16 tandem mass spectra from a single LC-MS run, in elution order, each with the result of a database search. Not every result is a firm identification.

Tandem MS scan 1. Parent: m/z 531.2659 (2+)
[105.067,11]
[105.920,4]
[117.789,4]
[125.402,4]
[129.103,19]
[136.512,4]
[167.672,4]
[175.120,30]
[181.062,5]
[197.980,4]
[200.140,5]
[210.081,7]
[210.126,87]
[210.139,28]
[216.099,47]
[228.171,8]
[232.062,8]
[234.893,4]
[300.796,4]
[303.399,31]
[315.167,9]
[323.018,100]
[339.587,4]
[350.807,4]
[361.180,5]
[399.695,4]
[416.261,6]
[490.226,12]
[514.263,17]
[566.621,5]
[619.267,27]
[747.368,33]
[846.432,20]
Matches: no reliable match
Measured neutral mass: 1060.517 Da

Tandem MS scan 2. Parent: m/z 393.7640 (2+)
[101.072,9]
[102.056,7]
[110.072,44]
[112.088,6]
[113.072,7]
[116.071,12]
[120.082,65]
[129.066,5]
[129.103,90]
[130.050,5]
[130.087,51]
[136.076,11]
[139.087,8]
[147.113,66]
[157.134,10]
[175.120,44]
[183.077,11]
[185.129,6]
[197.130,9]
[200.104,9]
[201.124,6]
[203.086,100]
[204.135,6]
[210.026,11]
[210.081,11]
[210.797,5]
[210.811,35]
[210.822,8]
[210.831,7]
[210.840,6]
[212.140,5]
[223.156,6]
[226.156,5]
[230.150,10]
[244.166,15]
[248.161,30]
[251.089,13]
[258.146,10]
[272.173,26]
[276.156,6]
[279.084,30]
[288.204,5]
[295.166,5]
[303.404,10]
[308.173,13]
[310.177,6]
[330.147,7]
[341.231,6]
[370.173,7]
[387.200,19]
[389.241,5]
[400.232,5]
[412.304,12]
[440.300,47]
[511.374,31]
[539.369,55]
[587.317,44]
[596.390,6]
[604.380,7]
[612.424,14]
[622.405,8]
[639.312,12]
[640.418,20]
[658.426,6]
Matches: {"RALVVTK": "70%", "anything else": "30%"}
Measured neutral mass: 785.513 Da
Annotated peaks:
112.088 Imm-R-NH3
129.103 y1-H2O
130.087 y1-NH3
147.113 y1
212.140 b4-NH3++
230.150 y2-H2O
248.161 y2
341.231 b3
412.304 a4
440.300 b4
511.374 a5
539.369 b5
612.424 a6
622.405 b6-H2O
640.418 b6

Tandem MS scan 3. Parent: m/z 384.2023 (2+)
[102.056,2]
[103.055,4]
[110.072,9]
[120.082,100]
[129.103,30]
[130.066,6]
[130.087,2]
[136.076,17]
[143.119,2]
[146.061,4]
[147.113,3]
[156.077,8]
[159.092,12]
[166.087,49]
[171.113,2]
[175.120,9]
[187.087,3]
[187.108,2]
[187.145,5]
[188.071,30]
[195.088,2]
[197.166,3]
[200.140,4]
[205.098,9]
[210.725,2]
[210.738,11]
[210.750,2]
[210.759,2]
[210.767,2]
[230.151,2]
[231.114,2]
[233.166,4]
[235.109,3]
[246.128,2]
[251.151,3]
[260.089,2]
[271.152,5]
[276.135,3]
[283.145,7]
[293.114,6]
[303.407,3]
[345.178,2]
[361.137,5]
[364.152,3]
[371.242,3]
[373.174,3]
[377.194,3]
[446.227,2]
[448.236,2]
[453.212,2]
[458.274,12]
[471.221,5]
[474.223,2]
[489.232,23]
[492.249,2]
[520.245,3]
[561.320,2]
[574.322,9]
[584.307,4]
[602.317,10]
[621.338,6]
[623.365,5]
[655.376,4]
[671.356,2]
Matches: unknown
Measured neutral mass: 766.390 Da

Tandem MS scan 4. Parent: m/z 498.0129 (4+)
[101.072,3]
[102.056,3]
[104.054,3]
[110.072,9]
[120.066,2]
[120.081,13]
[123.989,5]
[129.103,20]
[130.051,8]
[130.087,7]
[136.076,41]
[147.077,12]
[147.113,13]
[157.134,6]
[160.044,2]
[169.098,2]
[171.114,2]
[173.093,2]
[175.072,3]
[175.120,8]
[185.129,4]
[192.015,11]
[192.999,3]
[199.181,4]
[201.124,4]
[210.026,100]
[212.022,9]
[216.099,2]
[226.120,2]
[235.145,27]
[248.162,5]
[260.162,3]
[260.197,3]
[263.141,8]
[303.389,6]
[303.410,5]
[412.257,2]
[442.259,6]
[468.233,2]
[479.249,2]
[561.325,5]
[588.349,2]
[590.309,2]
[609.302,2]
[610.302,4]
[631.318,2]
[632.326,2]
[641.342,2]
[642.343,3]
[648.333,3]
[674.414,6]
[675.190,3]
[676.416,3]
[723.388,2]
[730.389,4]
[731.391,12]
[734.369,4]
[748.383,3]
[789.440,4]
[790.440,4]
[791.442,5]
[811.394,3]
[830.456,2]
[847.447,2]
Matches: unidentified
Measured neutral mass: 1988.022 Da

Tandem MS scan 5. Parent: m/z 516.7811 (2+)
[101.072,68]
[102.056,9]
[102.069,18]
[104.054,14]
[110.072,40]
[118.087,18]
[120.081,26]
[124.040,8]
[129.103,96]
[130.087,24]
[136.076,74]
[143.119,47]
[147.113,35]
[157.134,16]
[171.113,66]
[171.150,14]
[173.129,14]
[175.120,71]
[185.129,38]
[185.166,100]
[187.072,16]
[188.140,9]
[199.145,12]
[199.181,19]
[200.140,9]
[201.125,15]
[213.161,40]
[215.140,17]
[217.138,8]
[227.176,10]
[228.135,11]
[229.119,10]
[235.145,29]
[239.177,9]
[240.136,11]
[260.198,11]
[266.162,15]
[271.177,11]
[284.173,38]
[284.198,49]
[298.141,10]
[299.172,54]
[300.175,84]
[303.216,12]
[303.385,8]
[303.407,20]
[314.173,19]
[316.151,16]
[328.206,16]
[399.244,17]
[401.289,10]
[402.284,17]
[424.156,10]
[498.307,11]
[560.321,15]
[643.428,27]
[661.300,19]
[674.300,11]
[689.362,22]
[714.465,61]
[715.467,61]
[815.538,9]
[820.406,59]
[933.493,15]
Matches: {"VLMEYIHK": "95%"}
Share of listed intensity explained: 35%
Organism: Drosophila melanogaster
Measured neutral mass: 1031.548 Da
Annotated peaks:
102.056 Imm-E
104.054 Imm-M
110.072 Imm-H
129.103 y1-H2O
130.087 y1-NH3
136.076 Imm-Y
147.113 y1
185.166 a2
213.161 b2
266.162 y2-H2O
284.173 y2
424.156 int(MEY)
560.321 y4
689.362 y5
820.406 y6
933.493 y7

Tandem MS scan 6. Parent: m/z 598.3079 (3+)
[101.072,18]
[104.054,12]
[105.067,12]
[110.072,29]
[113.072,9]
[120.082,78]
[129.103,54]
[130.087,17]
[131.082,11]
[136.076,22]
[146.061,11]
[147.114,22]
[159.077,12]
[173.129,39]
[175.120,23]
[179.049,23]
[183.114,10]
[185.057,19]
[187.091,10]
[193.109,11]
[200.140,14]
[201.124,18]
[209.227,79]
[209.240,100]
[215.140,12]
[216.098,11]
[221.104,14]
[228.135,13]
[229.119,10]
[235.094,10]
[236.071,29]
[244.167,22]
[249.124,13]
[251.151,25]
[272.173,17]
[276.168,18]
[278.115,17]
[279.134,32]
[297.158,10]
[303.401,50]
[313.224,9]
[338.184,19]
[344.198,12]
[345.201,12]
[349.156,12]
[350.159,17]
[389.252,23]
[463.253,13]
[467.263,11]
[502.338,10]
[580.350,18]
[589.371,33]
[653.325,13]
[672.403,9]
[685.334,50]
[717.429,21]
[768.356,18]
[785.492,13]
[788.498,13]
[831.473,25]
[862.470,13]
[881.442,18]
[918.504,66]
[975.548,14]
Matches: {"GTFDNGFKGGVHITTNK": "35%", "anything else": "65%"}
Measured neutral mass: 1791.902 Da
Annotated peaks:
110.072 Imm-H
120.082 Imm-F
129.103 y1-H2O
130.087 y1-NH3
131.082 y2++
147.114 y1
159.077 b2
344.198 y3-H2O
463.253 y4

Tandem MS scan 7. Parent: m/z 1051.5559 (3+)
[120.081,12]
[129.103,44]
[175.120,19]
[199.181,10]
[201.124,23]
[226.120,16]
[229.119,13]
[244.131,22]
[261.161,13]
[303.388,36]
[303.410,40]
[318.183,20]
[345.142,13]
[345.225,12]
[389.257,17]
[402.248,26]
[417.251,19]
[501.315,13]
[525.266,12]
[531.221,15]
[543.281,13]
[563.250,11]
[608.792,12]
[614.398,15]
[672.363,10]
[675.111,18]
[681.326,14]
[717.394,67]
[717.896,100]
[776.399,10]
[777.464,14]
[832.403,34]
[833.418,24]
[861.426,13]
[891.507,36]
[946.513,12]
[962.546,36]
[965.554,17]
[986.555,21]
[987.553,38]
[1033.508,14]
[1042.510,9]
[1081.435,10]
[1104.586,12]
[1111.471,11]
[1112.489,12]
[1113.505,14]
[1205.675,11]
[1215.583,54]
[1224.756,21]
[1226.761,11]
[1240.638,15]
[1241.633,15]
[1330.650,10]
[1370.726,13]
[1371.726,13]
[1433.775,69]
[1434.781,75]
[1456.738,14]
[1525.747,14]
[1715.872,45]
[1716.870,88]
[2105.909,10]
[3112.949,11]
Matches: unidentified
Measured neutral mass: 3151.646 Da

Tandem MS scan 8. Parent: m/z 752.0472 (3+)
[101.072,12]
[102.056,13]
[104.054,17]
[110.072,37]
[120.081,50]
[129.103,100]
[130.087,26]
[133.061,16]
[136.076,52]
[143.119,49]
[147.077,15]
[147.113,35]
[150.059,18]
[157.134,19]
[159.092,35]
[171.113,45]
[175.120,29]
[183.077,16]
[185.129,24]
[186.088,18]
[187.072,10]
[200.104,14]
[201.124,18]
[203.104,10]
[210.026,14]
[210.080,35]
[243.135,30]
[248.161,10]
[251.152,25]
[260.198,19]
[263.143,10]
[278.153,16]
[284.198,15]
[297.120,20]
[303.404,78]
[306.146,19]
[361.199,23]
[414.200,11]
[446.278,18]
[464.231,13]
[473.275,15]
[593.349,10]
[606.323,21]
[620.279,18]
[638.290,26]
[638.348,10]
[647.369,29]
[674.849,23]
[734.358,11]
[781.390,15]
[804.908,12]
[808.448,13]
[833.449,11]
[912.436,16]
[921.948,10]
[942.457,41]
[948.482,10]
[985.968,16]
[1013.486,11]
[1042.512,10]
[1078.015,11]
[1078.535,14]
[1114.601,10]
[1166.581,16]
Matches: {"VAIETEETSKDSGSTLTNLMK": "90%"}
Share of listed intensity explained: 32%
Organism: Drosophila melanogaster
Measured neutral mass: 2253.120 Da
Annotated peaks:
102.056 Imm-E
104.054 Imm-M
129.103 y1-H2O
130.087 y1-NH3
143.119 a2
147.113 y1
171.113 b2
278.153 y2
284.198 b3
606.323 y5
912.436 y17-H2O++
942.457 b9-H2O
985.968 y18++
1042.512 y19++
1078.015 y20++
1166.581 y11

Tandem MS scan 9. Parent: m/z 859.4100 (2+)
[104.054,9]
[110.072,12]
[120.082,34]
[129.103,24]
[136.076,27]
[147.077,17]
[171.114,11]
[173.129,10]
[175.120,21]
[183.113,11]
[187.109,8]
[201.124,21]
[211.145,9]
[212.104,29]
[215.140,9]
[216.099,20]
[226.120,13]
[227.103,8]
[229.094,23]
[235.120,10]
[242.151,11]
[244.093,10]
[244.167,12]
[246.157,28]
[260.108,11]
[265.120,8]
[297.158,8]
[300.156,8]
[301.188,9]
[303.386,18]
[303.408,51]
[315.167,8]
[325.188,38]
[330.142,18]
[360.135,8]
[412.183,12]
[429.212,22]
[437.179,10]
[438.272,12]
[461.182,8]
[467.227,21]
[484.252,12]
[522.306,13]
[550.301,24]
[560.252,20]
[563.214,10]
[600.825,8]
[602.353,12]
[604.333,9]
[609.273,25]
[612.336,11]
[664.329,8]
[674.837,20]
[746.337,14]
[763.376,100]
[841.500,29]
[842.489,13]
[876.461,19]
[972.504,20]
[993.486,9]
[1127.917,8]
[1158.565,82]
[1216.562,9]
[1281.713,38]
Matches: unknown
Measured neutral mass: 1716.805 Da

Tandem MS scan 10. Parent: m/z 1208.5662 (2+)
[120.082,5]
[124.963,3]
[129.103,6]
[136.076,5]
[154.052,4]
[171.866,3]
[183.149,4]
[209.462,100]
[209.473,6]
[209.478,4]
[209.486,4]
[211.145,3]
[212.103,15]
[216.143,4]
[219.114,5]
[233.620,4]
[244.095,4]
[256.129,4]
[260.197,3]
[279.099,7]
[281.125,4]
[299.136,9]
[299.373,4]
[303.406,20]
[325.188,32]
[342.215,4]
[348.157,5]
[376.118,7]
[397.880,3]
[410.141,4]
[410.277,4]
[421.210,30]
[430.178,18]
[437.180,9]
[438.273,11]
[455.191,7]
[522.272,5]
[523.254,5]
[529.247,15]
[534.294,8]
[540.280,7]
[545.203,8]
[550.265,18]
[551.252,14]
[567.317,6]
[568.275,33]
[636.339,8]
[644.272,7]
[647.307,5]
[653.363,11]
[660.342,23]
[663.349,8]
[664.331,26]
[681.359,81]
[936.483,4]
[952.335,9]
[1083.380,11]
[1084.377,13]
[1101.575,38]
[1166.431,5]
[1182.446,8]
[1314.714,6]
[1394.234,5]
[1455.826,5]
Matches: none found
Measured neutral mass: 2415.118 Da

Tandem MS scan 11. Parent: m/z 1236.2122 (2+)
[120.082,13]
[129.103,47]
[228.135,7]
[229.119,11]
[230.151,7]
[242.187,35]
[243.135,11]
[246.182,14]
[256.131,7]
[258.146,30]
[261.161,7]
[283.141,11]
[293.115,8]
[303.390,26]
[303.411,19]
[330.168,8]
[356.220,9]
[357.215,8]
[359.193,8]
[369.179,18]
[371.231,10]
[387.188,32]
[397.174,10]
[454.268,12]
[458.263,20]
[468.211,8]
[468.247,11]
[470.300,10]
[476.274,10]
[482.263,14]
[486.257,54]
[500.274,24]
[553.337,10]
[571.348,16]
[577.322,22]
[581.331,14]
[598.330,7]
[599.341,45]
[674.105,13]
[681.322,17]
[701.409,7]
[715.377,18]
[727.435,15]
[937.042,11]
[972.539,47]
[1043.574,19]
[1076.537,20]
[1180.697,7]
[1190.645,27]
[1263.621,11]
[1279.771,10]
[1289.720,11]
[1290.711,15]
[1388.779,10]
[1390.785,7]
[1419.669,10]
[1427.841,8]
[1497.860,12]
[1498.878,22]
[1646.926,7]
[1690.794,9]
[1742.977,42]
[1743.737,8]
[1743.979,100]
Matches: unidentified
Measured neutral mass: 2470.410 Da

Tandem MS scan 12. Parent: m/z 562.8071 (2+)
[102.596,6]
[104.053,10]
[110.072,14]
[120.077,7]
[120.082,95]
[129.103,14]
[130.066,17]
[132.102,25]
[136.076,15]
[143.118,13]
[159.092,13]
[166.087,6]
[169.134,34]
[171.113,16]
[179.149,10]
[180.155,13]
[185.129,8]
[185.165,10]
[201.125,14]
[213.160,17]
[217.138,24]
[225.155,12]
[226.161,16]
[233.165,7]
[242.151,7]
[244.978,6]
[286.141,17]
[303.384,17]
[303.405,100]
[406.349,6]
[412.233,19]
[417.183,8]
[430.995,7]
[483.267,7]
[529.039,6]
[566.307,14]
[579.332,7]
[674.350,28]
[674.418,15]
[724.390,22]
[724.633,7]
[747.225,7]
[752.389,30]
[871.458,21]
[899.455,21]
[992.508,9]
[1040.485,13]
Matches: unidentified
Measured neutral mass: 1123.600 Da

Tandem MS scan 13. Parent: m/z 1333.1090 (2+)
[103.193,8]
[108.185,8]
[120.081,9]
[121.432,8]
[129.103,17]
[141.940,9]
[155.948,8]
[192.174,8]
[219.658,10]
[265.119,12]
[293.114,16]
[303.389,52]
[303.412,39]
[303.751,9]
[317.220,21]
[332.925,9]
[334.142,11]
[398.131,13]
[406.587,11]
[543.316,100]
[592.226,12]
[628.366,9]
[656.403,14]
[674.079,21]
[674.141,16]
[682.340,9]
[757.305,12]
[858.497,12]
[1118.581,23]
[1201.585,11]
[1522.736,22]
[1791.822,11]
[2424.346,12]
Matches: {"STYEEFVEGTGSFEEDTTLPEGLK": "90%"}
Share of listed intensity explained: 43%
Organism: Drosophila melanogaster
Measured neutral mass: 2664.203 Da
Annotated peaks:
120.081 Imm-F
129.103 y1-H2O
317.220 y3
334.142 b3-H2O
543.316 y5
592.226 b5-H2O
656.403 y6
757.305 b6
858.497 y8
1522.736 y14
1791.822 y17-H2O

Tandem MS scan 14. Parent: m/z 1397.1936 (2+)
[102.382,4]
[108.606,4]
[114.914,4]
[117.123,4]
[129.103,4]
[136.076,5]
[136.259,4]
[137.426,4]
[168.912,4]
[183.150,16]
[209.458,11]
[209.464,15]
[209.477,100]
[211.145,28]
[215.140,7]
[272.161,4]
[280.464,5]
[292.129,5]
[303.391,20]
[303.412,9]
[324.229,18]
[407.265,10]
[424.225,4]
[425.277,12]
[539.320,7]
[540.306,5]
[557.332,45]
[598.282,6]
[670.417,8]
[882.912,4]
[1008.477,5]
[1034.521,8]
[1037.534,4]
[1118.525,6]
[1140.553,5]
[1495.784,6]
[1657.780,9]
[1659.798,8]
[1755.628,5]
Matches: no peptide assigned
Measured neutral mass: 2792.373 Da

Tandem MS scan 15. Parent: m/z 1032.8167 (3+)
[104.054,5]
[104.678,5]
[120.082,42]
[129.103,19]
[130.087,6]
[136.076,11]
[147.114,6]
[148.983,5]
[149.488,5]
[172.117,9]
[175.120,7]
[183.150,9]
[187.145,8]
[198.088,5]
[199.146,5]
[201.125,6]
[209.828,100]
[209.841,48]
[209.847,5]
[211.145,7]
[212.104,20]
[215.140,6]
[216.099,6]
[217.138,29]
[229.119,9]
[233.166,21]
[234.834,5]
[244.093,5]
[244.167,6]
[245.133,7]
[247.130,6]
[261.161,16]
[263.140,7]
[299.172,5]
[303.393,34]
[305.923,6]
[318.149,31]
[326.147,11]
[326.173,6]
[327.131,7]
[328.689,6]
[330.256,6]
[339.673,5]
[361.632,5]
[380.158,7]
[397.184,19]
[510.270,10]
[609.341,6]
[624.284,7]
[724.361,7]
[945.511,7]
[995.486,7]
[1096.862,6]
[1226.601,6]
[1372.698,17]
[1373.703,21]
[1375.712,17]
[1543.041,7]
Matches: unassigned
Measured neutral mass: 3095.428 Da

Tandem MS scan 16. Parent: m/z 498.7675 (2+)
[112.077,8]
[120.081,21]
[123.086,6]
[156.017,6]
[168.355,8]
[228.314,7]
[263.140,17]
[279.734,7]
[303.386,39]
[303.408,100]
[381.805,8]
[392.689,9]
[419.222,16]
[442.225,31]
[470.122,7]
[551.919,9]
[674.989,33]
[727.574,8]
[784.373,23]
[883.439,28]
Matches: unidentified
Measured neutral mass: 995.520 Da

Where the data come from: Sample from Drosophila melanogaster. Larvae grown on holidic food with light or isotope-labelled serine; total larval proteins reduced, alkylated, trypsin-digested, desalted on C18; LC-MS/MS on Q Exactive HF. Peptides were generated by digestion with trypsin. Fragmentation used: HCD.